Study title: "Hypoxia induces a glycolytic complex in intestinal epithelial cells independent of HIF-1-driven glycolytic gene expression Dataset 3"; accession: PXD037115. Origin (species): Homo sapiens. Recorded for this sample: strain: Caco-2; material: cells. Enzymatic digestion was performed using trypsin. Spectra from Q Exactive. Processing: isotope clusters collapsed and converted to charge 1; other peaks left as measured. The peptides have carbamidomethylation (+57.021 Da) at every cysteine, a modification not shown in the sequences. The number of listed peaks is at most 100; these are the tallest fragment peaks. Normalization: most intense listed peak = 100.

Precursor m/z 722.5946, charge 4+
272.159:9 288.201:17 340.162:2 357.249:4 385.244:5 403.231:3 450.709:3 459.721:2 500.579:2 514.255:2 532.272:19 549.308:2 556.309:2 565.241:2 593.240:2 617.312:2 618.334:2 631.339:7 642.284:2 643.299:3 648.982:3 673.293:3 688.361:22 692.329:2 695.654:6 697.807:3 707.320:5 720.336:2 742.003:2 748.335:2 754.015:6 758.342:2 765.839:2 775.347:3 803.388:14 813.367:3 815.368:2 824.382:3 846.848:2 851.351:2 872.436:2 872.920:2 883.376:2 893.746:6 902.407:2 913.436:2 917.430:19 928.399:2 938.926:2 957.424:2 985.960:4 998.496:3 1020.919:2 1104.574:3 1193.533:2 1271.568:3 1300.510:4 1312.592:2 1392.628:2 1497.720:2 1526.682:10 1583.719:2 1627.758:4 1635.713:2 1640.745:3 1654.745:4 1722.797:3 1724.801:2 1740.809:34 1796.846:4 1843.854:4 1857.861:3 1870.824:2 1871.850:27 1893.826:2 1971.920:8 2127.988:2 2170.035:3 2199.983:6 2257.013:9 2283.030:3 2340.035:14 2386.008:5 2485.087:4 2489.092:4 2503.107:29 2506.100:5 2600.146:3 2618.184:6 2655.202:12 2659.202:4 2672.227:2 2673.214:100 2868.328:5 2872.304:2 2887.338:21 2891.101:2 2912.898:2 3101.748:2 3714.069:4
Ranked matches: {"TLGLYGKDQQEAALVDMVNDGVEDLR + a potassium ion in place of a proton (+37.956 Da) (site open)": "90%"}
Taxon: Homo sapiens
Measured neutral mass: 2886.349 Da
Marked peaks: 2673.21 y24+; 1740.81 b16+; 2503.11 y22+; 1871.85 b17+; 688.36 y6+; 2887.34 prec+; 917.43 y8+; 532.27 y4+; 288.20 y2+; 2340.04 y21+; 803.39 y7+; 2655.20 y24-H2O+; 2257.01 b21+; 272.16 b3+; 631.34 y5+; 2199.98 b20+; 385.24 b4+; 1654.75 y15+; 357.25 a4+; 1300.51 y11+; 985.96 b18++; 1843.85 a17+; 450.71 y8-NH3++; 1104.57 b10+; 2600.15 b24+; 2283.03 y20+; 998.50 y9-H2O+; 403.23 y3+; 1722.80 b16-H2O+; 514.26 y4-H2O+; 748.34 y13-NH3++; 1583.72 y14+; 1893.83 y17-H2O+; 617.31 b11++